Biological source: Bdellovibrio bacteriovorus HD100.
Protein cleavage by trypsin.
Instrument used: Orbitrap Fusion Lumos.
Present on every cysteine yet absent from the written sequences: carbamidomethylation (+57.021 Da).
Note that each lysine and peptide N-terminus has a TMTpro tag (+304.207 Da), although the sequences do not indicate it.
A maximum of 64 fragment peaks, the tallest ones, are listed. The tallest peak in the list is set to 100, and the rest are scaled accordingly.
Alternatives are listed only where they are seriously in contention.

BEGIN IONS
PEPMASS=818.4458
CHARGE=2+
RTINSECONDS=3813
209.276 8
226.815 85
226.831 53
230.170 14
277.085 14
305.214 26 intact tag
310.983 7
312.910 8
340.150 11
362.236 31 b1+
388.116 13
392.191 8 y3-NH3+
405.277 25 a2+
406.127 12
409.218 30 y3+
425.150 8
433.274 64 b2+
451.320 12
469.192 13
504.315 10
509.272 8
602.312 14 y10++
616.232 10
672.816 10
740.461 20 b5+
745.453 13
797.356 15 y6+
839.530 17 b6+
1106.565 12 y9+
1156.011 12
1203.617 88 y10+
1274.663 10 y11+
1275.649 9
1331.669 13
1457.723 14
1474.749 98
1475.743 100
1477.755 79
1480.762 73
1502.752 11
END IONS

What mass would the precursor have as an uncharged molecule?
1634.877 Da, obtained as 2 × (m/z − 1.00728).

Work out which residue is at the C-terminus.
Arginine, i.e. R.

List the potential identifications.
{"GAPPIVCVEYAR": "99%"}

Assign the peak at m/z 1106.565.
You are looking at y9+ at m/z 1106.565, which corresponds to the last 9 residues (PIVCVEYAR), charge 1+.